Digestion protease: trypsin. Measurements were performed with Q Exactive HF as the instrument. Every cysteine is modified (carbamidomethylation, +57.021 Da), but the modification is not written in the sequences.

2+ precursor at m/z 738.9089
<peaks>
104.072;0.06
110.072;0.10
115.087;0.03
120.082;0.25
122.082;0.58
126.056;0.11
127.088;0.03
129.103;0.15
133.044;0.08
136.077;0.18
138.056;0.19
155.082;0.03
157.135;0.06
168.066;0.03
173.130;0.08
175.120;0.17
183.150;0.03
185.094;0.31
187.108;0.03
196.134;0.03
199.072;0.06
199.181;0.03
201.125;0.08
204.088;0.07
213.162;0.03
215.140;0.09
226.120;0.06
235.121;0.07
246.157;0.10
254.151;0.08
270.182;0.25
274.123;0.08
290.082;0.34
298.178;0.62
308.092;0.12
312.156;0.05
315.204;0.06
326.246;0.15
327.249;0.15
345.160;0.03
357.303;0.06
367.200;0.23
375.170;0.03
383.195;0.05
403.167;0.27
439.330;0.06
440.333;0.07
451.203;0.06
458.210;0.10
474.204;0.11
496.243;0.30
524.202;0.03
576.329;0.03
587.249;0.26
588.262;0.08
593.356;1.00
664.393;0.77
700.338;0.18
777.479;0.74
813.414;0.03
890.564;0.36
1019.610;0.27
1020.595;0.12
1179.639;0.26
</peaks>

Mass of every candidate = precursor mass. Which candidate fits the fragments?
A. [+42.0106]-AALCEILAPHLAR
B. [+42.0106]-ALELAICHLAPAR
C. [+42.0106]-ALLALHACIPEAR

A - [+42.0106]-AALCEILAPHLAR.

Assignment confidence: 99%
Assignments:
175.12,y1
246.16,y2
593.36,y5
664.39,y6
777.48,y7
890.56,y8
1019.61,y9
1179.64,y10
185.09,b2
298.18,b3
458.21,b4
587.25,b5
700.34,b6
576.33,y5-NH3
270.18,a3
235.12,int PH
274.12,int LC
290.08,int CE
345.16,int ALC
403.17,int LCE
474.20,int ALCE
110.07,H immonium
133.04,C(cam) immonium